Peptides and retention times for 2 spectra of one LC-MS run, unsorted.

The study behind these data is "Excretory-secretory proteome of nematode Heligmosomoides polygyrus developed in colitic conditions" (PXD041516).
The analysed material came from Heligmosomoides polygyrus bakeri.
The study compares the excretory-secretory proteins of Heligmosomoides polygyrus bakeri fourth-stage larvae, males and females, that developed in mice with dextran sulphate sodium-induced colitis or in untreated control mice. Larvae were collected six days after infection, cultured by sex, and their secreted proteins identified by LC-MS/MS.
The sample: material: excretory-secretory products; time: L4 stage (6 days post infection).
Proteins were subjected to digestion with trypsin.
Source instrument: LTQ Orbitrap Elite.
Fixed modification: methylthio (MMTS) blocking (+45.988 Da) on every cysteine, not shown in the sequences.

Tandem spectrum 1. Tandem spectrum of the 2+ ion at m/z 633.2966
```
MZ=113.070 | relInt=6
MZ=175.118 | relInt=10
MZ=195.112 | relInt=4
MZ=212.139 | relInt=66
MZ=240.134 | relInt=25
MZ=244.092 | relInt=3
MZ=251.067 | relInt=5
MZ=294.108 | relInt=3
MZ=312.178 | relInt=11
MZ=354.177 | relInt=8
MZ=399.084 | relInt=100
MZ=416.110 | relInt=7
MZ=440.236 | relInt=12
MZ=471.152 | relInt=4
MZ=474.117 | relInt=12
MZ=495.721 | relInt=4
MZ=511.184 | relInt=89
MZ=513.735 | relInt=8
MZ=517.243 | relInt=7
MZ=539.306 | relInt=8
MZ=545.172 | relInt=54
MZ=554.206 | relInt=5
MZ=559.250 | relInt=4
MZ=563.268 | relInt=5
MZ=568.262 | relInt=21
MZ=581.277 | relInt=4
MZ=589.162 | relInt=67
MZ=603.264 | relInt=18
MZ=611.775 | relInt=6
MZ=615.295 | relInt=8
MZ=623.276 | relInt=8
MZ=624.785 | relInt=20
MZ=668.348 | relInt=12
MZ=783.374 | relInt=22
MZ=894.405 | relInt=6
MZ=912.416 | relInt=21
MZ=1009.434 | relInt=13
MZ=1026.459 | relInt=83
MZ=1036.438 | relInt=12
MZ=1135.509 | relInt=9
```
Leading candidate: [+26.0157]-NVNEDEVQHR (prob. 85%)
Ion assignments:
113.070: a1+
175.118: y1+
212.139: a2+
240.134: b2+
244.092: int(NE)
312.178: y2+
354.177: b3+
440.236: y3+
513.735: y8++
539.306: y4+
563.268: y9++
624.785: p-NH3++
668.348: y5+
783.374: y6+
894.405: y7-H2O+
912.416: y7+
1009.434: y8-NH3+
1026.459: y8+
Eluted at 31.9 min

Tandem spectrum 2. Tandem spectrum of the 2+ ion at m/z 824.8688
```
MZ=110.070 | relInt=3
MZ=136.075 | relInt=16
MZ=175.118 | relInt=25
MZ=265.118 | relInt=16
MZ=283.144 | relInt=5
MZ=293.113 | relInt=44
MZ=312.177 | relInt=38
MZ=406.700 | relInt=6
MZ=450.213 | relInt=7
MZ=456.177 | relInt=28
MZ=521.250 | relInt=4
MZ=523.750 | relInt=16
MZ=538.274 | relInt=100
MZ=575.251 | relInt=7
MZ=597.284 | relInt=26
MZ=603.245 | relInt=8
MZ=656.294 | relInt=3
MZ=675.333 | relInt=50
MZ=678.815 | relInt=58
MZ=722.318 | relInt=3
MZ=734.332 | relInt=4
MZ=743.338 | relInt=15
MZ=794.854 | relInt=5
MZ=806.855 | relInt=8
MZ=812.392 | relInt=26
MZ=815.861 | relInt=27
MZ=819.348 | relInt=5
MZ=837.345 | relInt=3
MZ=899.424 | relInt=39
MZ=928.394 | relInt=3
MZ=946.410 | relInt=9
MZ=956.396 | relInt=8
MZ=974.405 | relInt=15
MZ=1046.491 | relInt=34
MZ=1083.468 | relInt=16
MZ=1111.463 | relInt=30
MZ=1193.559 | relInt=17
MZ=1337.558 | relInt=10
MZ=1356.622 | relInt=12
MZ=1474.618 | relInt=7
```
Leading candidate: YEYFFSHHPEHR (prob. 99%)
Ion assignments:
110.070: imm. H
136.075: imm. Y
175.118: y1+
265.118: a2+
293.113: b2+
312.177: y2+
406.700: y6++
450.213: y7++
456.177: b3+
521.250: y4-NH3+
523.750: y8++
538.274: y4+
575.251: a4+
597.284: y9++
603.245: b4+
675.333: y5+
678.815: y10++
734.332: y11-H2O++
743.338: y11++
812.392: y6+
815.861: p-H2O++
837.345: b6+
899.424: y7+
946.410: a7+
956.396: b7-H2O+
974.405: b7+
1046.491: y8+
1083.468: a8+
1111.463: b8+
1193.559: y9+
1337.558: b10+
1356.622: y10+
1474.618: b11+
Eluted at 95.1 min